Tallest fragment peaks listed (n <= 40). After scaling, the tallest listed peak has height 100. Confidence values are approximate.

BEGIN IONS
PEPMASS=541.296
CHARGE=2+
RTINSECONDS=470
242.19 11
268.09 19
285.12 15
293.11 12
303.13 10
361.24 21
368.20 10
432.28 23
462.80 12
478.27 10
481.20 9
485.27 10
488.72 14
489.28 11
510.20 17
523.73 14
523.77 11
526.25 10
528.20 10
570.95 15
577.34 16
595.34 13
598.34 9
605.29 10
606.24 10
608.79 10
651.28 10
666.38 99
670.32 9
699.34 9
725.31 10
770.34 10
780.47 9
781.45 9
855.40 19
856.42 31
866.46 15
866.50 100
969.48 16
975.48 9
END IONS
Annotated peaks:
361.24 y3
432.28 y4
595.34 y5
666.38 y6
866.50 y8
303.13 b3
242.19 y2-H2O
577.34 y5-H2O
285.12 b3-H2O
Peptide call: SQSLAYATLK (confidence 99%)
PTMs: none | Elemental formula: C48H80N12O16 | Calculated monoisotopic mass: 1080.5815 Da | Explained intensity: 45% | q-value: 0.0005

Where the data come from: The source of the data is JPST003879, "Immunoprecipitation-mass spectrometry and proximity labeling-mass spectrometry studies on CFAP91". Sample origin: Mus musculus. Sample details: method: nanoLC-MS/MS, timsTOF Pro. Digestion of the proteins employed trypsin.